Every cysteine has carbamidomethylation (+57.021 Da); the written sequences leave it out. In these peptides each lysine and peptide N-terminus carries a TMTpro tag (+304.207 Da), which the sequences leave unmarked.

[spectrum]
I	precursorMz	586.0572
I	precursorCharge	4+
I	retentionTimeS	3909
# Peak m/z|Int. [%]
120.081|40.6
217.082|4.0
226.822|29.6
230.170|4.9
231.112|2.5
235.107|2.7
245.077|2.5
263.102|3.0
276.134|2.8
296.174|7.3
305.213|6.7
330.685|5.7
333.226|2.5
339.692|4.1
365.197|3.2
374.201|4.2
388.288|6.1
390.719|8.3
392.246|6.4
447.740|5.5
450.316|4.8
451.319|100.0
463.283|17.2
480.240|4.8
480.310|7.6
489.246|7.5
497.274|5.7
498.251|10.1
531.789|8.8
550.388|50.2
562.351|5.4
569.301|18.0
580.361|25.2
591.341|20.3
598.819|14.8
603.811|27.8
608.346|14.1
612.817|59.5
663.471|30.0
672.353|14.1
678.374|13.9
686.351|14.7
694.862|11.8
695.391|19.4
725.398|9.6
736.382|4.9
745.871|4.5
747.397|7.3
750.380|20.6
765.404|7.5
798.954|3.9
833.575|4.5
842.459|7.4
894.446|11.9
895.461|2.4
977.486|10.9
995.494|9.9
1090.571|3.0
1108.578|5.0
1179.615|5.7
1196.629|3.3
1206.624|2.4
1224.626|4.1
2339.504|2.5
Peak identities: 451.319 = y1 | 612.817 = b9++ | 120.081 = F immonium | 603.811 = b9-H2O++ | 580.361 = y2 | 750.380 = b11++ | 695.391 = y3 | 569.301 = b8++ | 686.351 = b10++ | 531.789 = b7-H2O++ | 390.719 = b4++ | 842.459 = y4 | 305.213 = tag ion | 497.274 = b6++ | 447.740 = b5++ | 562.351 = y2-H2O | 1224.626 = b9 | 217.082 = DE-CO internal | 1196.629 = a9 | 263.102 = FD internal | 276.134 = FQ internal | 235.107 = SF internal | 245.077 = DE internal | 1206.624 = b9-H2O
Best hit: GRFDNVSGSFQFDEK 99%
Formula: C92[13C]14H159N23[15N]4O32 | Precursor mass error: +0.1 ppm | Share of listed intensity explained: 50% | Backbone bonds with an ion: 10 of 14 | Species: Bdellovibrio bacteriovorus | Neutral mass: 2340.200 Da

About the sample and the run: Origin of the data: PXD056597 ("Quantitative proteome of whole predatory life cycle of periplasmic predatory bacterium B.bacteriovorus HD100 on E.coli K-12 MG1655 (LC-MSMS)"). The sample material stems from Bdellovibrio bacteriovorus HD100. The sample: strain: HD100 and K-12 MG1655; material: cell pellet; genotype: wild type; medium: Ca/HEPES buffer. The peptides come from proteins digested with trypsin. Measured on Orbitrap Fusion Lumos.